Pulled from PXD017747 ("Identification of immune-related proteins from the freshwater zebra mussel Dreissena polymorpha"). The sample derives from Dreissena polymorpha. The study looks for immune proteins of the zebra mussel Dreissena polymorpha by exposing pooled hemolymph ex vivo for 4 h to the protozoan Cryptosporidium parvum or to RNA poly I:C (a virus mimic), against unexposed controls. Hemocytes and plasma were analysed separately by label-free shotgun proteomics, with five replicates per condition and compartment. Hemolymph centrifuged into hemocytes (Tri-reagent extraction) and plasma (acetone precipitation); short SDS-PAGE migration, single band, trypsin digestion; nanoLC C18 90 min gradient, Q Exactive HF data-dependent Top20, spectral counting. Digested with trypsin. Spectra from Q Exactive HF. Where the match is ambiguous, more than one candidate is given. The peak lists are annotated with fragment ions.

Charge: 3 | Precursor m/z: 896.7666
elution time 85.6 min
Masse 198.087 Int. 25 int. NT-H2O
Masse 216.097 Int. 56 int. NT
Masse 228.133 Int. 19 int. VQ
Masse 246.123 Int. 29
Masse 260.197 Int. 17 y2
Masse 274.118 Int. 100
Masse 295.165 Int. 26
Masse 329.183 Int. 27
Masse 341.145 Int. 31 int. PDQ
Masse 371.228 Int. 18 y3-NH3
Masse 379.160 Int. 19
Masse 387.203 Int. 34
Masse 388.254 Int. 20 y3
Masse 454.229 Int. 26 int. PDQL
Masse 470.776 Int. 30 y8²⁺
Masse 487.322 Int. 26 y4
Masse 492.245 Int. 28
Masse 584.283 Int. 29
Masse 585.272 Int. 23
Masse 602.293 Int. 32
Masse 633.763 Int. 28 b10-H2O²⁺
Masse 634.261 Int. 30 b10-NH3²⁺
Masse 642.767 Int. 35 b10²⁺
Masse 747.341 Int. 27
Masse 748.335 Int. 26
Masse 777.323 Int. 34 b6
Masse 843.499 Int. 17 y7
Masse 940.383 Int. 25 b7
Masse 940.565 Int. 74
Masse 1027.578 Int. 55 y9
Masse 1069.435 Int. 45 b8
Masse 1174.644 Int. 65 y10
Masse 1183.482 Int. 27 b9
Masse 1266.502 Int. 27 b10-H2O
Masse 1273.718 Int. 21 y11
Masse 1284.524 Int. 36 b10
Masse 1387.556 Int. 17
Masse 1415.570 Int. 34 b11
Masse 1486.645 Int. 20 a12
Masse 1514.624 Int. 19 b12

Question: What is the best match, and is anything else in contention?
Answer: DGDRFWYENTMVFSPDQLVQLK (prob. 0.99)

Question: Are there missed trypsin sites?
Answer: 1 in total, after R4.

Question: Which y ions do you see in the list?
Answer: y2, y3, y4, y7, y8, y9, y10 and y11.

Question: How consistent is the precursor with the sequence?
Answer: The calculated m/z equals 896.7636; accordingly, the error equals +3.3 ppm.